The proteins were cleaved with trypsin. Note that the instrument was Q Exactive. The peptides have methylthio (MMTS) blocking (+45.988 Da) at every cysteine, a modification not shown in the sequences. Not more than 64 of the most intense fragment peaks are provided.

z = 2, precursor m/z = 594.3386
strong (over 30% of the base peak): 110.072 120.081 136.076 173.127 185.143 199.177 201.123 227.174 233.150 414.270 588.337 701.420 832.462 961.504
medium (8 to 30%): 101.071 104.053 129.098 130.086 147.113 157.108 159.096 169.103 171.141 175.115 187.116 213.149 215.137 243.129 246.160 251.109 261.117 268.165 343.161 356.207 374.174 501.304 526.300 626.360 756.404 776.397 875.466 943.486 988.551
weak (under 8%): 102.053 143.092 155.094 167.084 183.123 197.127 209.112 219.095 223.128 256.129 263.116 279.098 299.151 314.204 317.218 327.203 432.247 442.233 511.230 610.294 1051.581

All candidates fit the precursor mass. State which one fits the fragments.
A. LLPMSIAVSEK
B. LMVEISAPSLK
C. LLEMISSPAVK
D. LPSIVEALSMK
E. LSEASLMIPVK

C - LLEMISSPAVK.

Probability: 0.99
Peak identities: y1 at 147.113, y3 at 317.218, y4 at 414.270, y5 at 501.304, y6 at 588.337, y7 at 701.420, y8 at 832.462, y9 at 961.504, b2 at 227.174, y1-NH3 at 130.086, y9-H2O at 943.486, b7-H2O at 756.404, int. SPA at 256.129, int. PAV at 268.165, int. SSPA at 343.161, int. LEM at 374.174, immonium M at 104.053
Likely co-fragmented peptide: TVIVNMVDVAK, 2+, precursor 594.84. Ions: b2 at 201.123, y4 at 432.247, y7 at 776.397, y8 at 875.466, y9 at 988.551